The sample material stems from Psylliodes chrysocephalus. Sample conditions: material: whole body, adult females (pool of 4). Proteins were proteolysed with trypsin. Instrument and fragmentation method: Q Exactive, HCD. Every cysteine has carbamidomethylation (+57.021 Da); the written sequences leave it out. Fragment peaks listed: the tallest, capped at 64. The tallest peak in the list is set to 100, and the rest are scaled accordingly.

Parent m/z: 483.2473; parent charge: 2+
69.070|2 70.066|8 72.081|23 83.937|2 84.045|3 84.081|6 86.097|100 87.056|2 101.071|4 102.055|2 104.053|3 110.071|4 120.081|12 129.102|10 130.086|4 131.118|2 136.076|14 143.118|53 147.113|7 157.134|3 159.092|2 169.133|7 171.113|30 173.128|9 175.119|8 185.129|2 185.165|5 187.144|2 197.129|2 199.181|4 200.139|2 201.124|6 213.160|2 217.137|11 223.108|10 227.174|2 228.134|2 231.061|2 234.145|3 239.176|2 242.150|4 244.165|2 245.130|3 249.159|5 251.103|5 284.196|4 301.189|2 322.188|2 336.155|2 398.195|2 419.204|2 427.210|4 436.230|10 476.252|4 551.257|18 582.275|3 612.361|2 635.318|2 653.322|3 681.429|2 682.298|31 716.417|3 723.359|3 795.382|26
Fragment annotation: {"V immonium": 72.081, "L/I immonium": 86.097, "N immonium": 87.056, "M immonium": 104.053, "F immonium": 120.081, "a2": 143.118, "b2": 171.113, "y1": 175.119, "internal VI-CO": 185.165, "internal VI": 213.160, "internal IM-CO": 217.137, "internal IM": 245.130, "b3": 284.196, "y2": 322.188, "y6²⁺": 398.195, "y3-NH3": 419.204, "y3": 436.230, "y4": 551.257, "y5": 682.298, "y6": 795.382}
Peptide matches:
- AVIMDNFR 99%
Mods: none
Chemical formula: C42H68N12O12S
Monoisotopic mass: 964.4800 Da
Error: +0.0 ppm
Intensity explained: 67%
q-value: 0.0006
Precursor neutral mass: 964.480 Da
Stretches of unproven order: A1-V2